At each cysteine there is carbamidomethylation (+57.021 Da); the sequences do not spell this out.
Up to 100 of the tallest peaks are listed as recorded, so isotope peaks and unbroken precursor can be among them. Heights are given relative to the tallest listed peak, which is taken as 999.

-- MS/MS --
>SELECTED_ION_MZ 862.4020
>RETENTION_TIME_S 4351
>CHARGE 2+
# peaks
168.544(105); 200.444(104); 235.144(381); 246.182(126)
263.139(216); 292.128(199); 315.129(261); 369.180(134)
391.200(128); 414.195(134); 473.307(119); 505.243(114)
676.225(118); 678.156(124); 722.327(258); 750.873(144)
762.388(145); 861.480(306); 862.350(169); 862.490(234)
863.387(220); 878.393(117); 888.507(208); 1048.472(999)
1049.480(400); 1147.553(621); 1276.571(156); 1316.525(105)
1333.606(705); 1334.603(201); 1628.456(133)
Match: VYQGEVGNDCENIVK
Estimated probability: 99%
Molecular formula: C72H114N20O27S | Theoretical neutral mass: 1722.7883 Da | Share of listed intensity explained: 67% | Backbone bonds with an ion: 8 of 14 | Protein: EAL domain-containing protein (aq_083, O66495) | Observed mass: 1722.789 Da | Order not shown by the fragments: V1-Y2, G7-D9, C10-E11, N12-I13, V14-K15
Ion assignments: a2 235.144, y2 246.182, b2 263.139, internal YQ 292.128, internal QGE 315.129, b3 391.200, y4 473.307, y13-H2O++ 722.327, y6 762.388, y9 1048.472, y9 isotope 1049.480, y10 1147.553, y11 1276.571, y12 1333.606, y12 isotope 1334.603

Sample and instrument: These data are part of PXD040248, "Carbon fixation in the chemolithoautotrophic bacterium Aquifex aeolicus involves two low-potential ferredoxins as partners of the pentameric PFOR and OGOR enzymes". Species of origin: Aquifex aeolicus. Recorded for this sample: strain: VF5; material: cells; medium: SME mineral medium with thiosulfate under H2/CO2; time: late exponential phase; extract: total protein extract (5% SDS), S-Trap digestion. Protein digestion was performed with trypsin. Fragmentation was carried out by HCD, with Q Exactive as the instrument.